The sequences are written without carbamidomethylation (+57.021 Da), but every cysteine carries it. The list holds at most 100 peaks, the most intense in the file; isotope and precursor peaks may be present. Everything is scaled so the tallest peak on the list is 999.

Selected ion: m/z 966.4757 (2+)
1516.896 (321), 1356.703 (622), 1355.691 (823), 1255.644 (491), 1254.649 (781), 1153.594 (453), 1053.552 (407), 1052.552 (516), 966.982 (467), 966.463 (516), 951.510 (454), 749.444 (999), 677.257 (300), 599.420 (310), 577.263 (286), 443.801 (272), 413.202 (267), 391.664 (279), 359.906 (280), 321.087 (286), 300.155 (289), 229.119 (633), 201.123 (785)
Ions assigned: 749.444 -> y_7, 1355.691 -> y_13, 201.123 -> a_2, 1254.649 -> y_12, 229.119 -> b_2, 1356.703 -> y_13 13C, 1052.552 -> y_10, 1255.644 -> y_12 13C, 951.510 -> y_9, 1153.594 -> y_11, 1053.552 -> y_10 13C, 300.155 -> b_3, 577.263 -> b_5
Proposed sequence: DIANYTTTTSDHGPVIAR
Confidence: 0.90
Modifications: none
Calculated monoisotopic mass: 1930.9385 Da
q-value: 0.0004
Protein: Endonuclease/exonuclease/phosphatase (Fjoh_0074, A5FNW0)
Residues: 1014-1031
Peptide ends: one end was not made by the enzyme

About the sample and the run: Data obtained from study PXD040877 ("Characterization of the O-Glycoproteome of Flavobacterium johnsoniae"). Sample organism: Flavobacterium johnsoniae UW101. Cells fractionated into membrane, soluble and culture fluid; SDS-PAGE, 12 gel bands excised, in-gel trypsin digestion; label-free LC-MS/MS on Orbitrap Fusion Lumos. Sample conditions: strain: UW101; extract: SDS-PAGE gel bands, trypsin digest. Protein cleavage by trypsin. The spectra were recorded on Orbitrap Fusion Lumos.